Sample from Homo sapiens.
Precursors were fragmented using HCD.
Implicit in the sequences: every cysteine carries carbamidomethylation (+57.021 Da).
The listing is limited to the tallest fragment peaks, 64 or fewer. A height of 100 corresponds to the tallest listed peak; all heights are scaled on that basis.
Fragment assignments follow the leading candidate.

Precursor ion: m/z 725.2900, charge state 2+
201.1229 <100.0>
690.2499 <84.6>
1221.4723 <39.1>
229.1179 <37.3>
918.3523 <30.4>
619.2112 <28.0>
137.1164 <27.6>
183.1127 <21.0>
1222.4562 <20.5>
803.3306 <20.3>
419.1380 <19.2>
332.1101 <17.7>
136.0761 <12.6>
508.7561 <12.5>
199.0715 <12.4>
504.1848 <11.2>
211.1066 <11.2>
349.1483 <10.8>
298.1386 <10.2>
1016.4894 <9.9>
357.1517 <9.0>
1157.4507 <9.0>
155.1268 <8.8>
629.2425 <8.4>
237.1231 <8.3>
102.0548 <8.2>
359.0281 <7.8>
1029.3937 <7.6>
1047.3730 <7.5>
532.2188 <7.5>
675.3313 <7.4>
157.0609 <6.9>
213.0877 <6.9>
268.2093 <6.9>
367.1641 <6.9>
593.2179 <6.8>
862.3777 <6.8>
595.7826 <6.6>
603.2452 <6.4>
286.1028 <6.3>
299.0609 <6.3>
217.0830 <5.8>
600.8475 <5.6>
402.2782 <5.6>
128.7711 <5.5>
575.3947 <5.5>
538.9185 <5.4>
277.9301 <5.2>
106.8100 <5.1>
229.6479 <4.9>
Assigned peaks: y3 = 357.1517, y4 = 504.1848, y5 = 619.2112, y6 = 690.2499, y7 = 803.3306, y8 = 918.3523, y11 = 1221.4723, b2 = 229.1179, b5 = 532.2188, y9-18 = 1029.3937, b2-18 = 211.1066, b3-18 = 298.1386, b6-18 = 629.2425, a1 = 102.0548, a2 = 201.1229, internal SE-18 = 199.0715, internal SE = 217.0830, internal SED = 332.1101, internal SSED = 419.1380
Possible sequences:
1) EVSSEDIADM[Oxidation]HSN, 0.99
Calculated mass: 1448.5726 Da; Backbone bonds with an ion: 7 of 12; Species: Homo sapiens; Order not fixed by the main ion series: E1-V2, S3-E5, H11-N13